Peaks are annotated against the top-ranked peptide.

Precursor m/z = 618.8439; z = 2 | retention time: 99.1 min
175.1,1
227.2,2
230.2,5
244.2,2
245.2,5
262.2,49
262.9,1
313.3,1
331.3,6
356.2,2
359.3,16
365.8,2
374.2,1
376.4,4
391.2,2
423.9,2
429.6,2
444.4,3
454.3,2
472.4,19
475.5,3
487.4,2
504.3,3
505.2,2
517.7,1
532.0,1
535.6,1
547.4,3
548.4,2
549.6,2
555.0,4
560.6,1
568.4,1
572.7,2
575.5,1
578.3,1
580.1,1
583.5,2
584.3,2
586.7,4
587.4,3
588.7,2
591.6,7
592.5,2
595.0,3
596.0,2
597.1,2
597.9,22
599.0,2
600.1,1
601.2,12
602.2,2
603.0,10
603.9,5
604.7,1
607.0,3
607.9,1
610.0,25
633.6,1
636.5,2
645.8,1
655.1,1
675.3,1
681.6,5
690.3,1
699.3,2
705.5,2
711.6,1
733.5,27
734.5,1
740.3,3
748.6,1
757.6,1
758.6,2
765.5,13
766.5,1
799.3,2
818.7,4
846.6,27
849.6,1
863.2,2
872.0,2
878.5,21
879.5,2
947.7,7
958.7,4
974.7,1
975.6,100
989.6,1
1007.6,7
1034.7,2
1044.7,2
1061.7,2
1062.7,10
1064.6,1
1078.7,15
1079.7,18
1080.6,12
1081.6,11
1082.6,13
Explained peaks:
262.2  y2
765.5  y6
878.5  y7
359.3  b1
472.4  b2
733.5  b4
846.6  b5
975.6  b6
1062.7  b7
245.2  y2-NH3
958.7  b6-NH3
1044.7  b7-H2O
331.3  a1
444.4  a2
591.6  a3
818.7  a5
947.7  a6
610.0  precursor-H2O++
734.5  b4 13C
766.5  y6 13C
879.5  y7 13C
Putative peptide: (tmt)-ELFNLESR
Estimated confidence: firm
Mods: a TMT 6/10/11-plex tag on the N-terminus | Formula: C52[13C]4H90N13[15N]O17 | Calculated mass: 1235.6713 Da | Explained intensity: 58% | Source protein: Protein Mis18-alpha (MIS18A, Q9NYP9) | Species: Homo sapiens | Residues the ladder does not order: F3-N4

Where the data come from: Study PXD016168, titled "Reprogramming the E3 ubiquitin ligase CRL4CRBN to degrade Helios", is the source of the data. Sample source (organism): Homo sapiens. Sample details: run type: fraction series; strain: Jurkat; material: cells; health: T-cell acute lymphoblastic leukemia cell line; time: 4 hours; tmt channels: vehicle (DMSO) x3, ALV1 1 µM, ALV2 1 µM; fraction: 20. Enzyme used for proteolysis: trypsin. Recorded with CID fragmentation (instrument: Orbitrap Fusion Lumos). Fragments were measured at unit resolution, so match them within 0.5 m/z.